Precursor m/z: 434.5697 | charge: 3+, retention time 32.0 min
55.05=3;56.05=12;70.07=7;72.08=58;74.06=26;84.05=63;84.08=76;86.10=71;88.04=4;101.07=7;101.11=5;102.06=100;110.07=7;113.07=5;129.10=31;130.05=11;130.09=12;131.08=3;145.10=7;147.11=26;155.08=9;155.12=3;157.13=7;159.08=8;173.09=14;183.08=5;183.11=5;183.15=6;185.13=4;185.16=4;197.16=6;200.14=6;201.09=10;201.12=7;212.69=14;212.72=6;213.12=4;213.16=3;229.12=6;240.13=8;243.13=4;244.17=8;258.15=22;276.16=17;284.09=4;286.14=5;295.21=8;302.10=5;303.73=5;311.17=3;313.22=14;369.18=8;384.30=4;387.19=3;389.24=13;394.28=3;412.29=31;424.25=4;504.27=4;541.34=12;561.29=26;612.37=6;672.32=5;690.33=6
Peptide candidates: {"KALVEAEGDIEK": 0.99}
Matched intensity: 82% | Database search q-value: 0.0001 | Protein's organism: Fructobacillus tropaeoli | Stretches of unproven order: K1-A2
Explained peaks:
* 72.08 = immonium V
* 74.06 = y1++
* 84.05 = immonium E-H2O
* 84.08 = immonium K-NH3
* 86.10 = immonium L/I
* 88.04 = immonium D
* 101.11 = a1+
* 102.06 = immonium E
* 129.10 = y1-H2O+
* 130.09 = y1-NH3+
* 147.11 = y1+
* 157.13 = int AL-CO
* 173.09 = int EA-CO
* 183.08 = int EA-H2O
* 183.11 = b2-NH3+
* 185.13 = int AL
* 185.16 = int LV-CO
* 200.14 = b2+
* 201.09 = int EA
* 201.12 = int VE-CO
* 213.16 = int LV
* 229.12 = int VE
* 243.13 = int IE
* 258.15 = y2-H2O+
* 276.16 = y2+
* 284.09 = int EGD-H2O
* 286.14 = int GDI
* 295.21 = b3-H2O+
* 302.10 = int EGD
* 313.22 = b3+
* 384.30 = a4+
* 389.24 = y3+
* 394.28 = b4-H2O+
* 412.29 = b4+
* 504.27 = y4+
* 541.34 = b5+
* 561.29 = y5+
* 612.37 = b6+
* 672.32 = y6-H2O+
* 690.33 = y6+

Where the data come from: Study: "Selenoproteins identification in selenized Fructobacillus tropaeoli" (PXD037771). The sample under study is from Fructobacillus tropaeoli. Sample details: strain: CRL 2034; material: cell-free extract; medium: MRSf; time: 24 h growth; extract: size-exclusion chromatography selenium peak fraction, trypsin digest. The digestion used trypsin. Acquired on Q Exactive HF with HCD.